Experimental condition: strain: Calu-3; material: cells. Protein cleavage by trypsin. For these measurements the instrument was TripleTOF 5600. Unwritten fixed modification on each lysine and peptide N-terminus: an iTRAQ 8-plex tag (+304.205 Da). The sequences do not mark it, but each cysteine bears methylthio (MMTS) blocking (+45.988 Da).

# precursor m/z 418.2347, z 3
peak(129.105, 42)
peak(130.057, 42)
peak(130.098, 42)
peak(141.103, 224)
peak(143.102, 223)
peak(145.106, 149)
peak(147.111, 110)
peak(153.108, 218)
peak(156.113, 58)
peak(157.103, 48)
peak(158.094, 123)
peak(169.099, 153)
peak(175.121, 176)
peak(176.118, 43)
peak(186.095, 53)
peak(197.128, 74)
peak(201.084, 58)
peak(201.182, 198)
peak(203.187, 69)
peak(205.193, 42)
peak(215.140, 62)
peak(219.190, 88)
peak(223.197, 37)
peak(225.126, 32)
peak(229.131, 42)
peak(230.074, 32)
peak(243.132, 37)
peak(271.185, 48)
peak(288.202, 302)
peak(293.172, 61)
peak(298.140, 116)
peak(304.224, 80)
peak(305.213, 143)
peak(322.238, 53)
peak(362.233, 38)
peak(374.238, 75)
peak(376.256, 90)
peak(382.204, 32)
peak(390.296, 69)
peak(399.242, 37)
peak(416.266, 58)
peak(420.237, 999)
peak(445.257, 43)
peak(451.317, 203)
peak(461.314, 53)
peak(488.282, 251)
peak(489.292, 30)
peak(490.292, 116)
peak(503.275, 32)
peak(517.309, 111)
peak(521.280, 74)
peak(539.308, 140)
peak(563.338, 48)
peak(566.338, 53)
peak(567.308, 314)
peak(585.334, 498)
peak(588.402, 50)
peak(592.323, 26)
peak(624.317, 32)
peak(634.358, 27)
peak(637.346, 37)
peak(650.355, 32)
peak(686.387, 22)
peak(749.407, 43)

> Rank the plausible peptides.
DFTPAELR (prob. 99%)

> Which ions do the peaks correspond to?
420.237: b_1, 585.334: y_5, 567.308: b_2, 288.202: y_2, 488.282: y_4, 141.103: internal PA-CO, 175.121: y_1, 169.099: internal PA, 305.213: intact tag, 539.308: a_2, 158.094: y_1-NH3, 298.140: internal PAE, 215.140: internal EL-CO, 293.172: y_5 2+, 399.242: y_3-H2O, 243.132: internal EL, 225.126: internal EL-H2O, 650.355: b_3-H2O, 686.387: y_6

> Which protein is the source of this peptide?
Membrane-associated progesterone receptor component 1 (PGRMC1, O00264), residues 72 to 79.

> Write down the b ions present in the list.
b1 and b2.

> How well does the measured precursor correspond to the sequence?
The calculated m/z comes out at 418.2328, for an error of +4.5 ppm.